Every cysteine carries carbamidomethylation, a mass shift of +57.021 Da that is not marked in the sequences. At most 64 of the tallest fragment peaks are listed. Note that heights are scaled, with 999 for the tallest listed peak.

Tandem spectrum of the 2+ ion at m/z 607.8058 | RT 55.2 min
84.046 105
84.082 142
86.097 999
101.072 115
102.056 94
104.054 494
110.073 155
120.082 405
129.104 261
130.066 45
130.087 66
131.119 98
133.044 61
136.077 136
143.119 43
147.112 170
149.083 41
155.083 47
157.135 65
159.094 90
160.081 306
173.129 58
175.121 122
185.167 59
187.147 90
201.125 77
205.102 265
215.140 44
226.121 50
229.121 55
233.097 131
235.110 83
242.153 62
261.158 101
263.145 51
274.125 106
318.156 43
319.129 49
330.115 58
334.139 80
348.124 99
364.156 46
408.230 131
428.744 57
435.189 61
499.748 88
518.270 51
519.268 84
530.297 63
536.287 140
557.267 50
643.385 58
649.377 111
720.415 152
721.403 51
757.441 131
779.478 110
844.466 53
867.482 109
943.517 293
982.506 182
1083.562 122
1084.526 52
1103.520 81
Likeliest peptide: MTDFAIQFNK [confident, 99%]
Mods: none
Formula: C55H83N13O16S
Calculated monoisotopic mass: 1213.5801 Da
Cleavages seen: 9 of 9
Cleavage: one end was not made by the enzyme
Order not shown by the fragments: none
Annotated peaks:
84.046 105 immonium Q-17
84.082 142 immonium K-17
86.097 999 immonium L/I
101.072 115 immonium Q
102.056 94 ?
104.054 494 immonium M
110.073 155 ?
120.082 405 immonium F
129.104 261 y1-18
130.066 45 ?
130.087 66 y1-17
131.119 98 ?
133.044 61 ?
136.077 136 ?
143.119 43 ?
147.112 170 y1
149.083 41 ?
155.083 47 ?
157.135 65 ?
159.094 90 ?
160.081 306 ?
173.129 58 ?
175.121 122 ?
185.167 59 ?
187.147 90 ?
201.125 77 ?
205.102 265 a2
215.140 44 ?
226.121 50 ?
229.121 55 ?
233.097 131 b2
235.110 83 ?
242.153 62 internal-IQ
261.158 101 y2
263.145 51 ?
274.125 106 ?
318.156 43 ?
319.129 49 ?
330.115 58 b3-18
334.139 80 ?
348.124 99 b3
364.156 46 internal-TDF
408.230 131 y3
428.744 57 ?
435.189 61 internal-TDFA
499.748 88 ?
518.270 51 ?
519.268 84 y4-17
530.297 63 ?
536.287 140 y4
557.267 50 ?
643.385 58 ?
649.377 111 y5
720.415 152 y6
721.403 51 ?
757.441 131 ?
779.478 110 ?
844.466 53 ?
867.482 109 y7
943.517 293 ?
982.506 182 y8
1083.562 122 y9
1084.526 52 ?
1103.520 81 ?

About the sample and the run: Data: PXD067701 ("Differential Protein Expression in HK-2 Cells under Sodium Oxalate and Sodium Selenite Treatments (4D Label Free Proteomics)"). Derived from Homo sapiens. Sample conditions: strain: HK-2; material: cells. The peptides result from digestion with trypsin. Measured on Q Exactive (HCD).